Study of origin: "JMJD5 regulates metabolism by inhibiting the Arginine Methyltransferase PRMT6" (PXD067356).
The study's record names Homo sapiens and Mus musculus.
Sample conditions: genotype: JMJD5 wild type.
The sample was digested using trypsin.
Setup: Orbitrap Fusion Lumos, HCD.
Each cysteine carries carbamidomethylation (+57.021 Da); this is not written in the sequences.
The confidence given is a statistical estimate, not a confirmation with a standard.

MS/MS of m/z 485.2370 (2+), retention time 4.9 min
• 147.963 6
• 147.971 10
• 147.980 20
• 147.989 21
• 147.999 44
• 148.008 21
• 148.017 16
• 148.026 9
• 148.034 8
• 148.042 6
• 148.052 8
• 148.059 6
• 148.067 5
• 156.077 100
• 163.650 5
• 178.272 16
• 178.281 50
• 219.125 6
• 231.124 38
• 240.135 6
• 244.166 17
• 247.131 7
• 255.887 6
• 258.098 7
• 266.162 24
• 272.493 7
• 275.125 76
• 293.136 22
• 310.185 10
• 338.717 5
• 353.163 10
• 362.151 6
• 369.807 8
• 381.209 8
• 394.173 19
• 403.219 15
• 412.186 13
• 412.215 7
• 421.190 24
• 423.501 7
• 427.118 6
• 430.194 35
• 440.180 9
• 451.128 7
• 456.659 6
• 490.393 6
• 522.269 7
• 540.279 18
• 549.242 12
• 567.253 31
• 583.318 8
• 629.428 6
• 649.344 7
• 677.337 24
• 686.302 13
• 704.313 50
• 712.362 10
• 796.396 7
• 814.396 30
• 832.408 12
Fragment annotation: 156.08 = y1, 293.14 = y2, 430.19 = y3, 567.25 = y4, 704.31 = y5, 421.19 = y6 2+, 266.16 = b2, 403.22 = b3, 540.28 = b4, 677.34 = b5, 814.40 = b6, 275.13 = y2-H2O, 412.19 = y3-H2O, 549.24 = y4-H2O, 522.27 = b4-H2O, 649.34 = a5
Ranking:
#1 KHHHHHH - high
Molecular formula: C42H56N20O8; Monoisotopic mass: 968.4590 Da; Precursor error: +0.5 ppm; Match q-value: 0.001; Measured neutral mass: 968.459 Da; Cleavage: one end was not made by the enzyme; Order taken from the database: none